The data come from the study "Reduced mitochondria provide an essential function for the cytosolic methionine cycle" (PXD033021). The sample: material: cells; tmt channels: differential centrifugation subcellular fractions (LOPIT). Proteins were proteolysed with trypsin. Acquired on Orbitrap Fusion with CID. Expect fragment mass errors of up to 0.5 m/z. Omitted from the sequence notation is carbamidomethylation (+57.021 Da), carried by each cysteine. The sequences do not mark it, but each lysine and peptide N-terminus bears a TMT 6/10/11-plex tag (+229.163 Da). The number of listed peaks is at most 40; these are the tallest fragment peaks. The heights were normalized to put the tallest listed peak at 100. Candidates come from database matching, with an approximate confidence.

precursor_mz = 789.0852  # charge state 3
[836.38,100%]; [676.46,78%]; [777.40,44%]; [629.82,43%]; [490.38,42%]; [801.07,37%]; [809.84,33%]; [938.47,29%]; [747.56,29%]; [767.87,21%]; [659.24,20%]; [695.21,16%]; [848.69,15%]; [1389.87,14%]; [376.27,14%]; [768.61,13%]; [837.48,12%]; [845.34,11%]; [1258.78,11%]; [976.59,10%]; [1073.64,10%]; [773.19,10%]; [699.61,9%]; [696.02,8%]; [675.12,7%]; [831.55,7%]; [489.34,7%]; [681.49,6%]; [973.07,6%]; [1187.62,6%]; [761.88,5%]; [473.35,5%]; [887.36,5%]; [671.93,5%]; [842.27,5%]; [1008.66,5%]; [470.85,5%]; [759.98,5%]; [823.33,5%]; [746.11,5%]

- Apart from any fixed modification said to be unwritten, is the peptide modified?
  No modifications to list.

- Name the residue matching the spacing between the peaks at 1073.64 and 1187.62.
  The two peaks differ by 113.98; this matches asparagine (N), residue mass 114.04.

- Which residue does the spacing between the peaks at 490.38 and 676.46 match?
  The spacing of 186.08 matches tryptophan (W), whose residue mass is 186.08.

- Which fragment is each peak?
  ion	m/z
y1	376.27
y2	490.38
y3	676.46
y4	747.56
y5	848.69
y6	976.59
b5	699.61
b8	1073.64
b9	1187.62
b10	1258.78
b10^2+	629.82
b11	1389.87
b11^2+	695.21
b13^2+	809.84
b14^2+	845.34
b15^2+	938.47
y2-NH3	473.35
y5-NH3	831.55
b5-H2O	681.49
b6-H2O	768.61
b13-H2O^2+	801.07
b14-H2O^2+	836.38

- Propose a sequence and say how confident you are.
  GLLGESTWNAMQTAWNK (99%)